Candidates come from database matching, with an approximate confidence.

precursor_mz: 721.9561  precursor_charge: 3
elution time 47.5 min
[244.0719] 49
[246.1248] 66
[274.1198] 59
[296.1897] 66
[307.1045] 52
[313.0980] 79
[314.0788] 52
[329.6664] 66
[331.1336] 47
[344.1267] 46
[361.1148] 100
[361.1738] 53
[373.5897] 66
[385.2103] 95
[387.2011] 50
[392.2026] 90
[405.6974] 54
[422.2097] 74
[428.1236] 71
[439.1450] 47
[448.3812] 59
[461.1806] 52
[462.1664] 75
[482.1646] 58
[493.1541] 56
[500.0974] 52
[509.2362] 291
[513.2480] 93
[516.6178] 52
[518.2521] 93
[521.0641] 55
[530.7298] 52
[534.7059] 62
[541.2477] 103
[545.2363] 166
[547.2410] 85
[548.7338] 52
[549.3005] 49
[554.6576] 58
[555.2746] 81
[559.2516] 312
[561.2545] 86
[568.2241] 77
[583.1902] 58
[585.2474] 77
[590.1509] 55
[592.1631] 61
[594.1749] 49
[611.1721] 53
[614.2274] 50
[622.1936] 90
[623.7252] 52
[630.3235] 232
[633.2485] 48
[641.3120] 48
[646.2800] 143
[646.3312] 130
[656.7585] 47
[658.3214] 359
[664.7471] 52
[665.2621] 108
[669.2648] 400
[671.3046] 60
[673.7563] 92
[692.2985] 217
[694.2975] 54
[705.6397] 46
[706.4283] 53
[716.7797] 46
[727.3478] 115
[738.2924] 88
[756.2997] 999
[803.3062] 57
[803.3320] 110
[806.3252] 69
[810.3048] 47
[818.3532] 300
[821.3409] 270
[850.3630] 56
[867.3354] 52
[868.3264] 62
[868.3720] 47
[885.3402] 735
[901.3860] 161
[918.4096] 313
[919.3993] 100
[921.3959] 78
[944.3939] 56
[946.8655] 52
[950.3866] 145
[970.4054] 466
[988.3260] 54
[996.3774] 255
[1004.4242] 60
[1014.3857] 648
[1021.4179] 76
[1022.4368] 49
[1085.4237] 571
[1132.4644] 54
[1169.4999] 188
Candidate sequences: {"LC[Carbamidomethyl]LGDVC[Carbamidomethyl]TC[Carbamidomethyl]AEESC[Carbamidomethyl]SM[Oxidation]QK": "99%"}
Modified residues: carbamidomethylation on C2, carbamidomethylation on C7, carbamidomethylation on C9, carbamidomethylation on C14 and oxidation on M16 | Theoretical neutral mass: 2162.8411 Da | Bonds covered: 13 of 17 | Residues whose order the peaks leave open: L1-C2, G4-D5, M16-K18
Assignments: [(422.2097, "y3"), (509.2362, "y4"), (669.2648, "y5"), (756.2997, "y6"), (885.3402, "y7"), (1014.3857, "y8"), (1085.4237, "y9"), (673.7563, "y11 2+"), (803.3062, "y13 2+"), (274.1198, "b2"), (387.2011, "b3"), (559.2516, "b5"), (658.3214, "b6"), (818.3532, "b7"), (919.3993, "b8"), (692.2985, "y6-CH4SO"), (738.2924, "y6-H2O"), (821.3409, "y7-CH4SO"), (867.3354, "y7-H2O"), (868.3264, "y7-NH3"), (950.3866, "y8-CH4SO"), (996.3774, "y8-H2O"), (1021.4179, "y9-CH4SO"), (534.7059, "y9-NH3 2+"), (614.2274, "y10-H2O 2+"), (664.7471, "y11-H2O 2+"), (541.2477, "b5-H2O"), (901.3860, "b8-H2O"), (1132.4644, "b10-H2O"), (246.1248, "a2"), (630.3235, "a6"), (361.1148, "internal-C[Carbamidomethyl]AE"), (385.2103, "internal-LGDV"), (462.1664, "internal-TC[Carbamidomethyl]AE"), (493.1541, "internal-C[Carbamidomethyl]TC[Carbamidomethyl]A")]

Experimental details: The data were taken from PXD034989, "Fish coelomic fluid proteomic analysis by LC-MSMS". The proteins were cleaved with trypsin. Instrument for these spectra: timsTOF Pro.